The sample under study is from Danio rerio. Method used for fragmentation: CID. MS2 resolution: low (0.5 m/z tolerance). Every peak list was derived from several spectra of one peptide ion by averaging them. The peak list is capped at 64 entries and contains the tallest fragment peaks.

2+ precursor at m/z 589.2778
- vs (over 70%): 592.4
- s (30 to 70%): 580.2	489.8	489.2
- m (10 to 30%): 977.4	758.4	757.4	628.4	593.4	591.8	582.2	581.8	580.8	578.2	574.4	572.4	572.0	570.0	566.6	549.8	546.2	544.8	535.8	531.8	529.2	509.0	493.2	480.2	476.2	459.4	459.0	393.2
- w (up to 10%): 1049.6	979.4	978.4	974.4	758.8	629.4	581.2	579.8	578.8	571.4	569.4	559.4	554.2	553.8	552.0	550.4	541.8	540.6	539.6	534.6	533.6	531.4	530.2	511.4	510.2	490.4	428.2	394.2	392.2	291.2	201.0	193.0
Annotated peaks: 291.2 is y3 +SGK, 428.2 is y4 +H, 529.2 is y5 +T, 628.4 is y6 +V, 757.4 is y7 +E, 977.4 is y9 +GY, 489.2 is y9++, 553.8 is y10++ +E, 201.0 is b2 +AE, 974.4 is b9, 393.2 is a4, 580.2 is prec-H2O++, 530.2 is y5 isotope, 978.4 is y9 isotope
Possible peptides: {"AEGYEVTHSGK": 0.99}
Modifications: none
Chemical formula: C50H76N14O19
Matched intensity: 26%
Backbone bonds with an ion: 8 of 10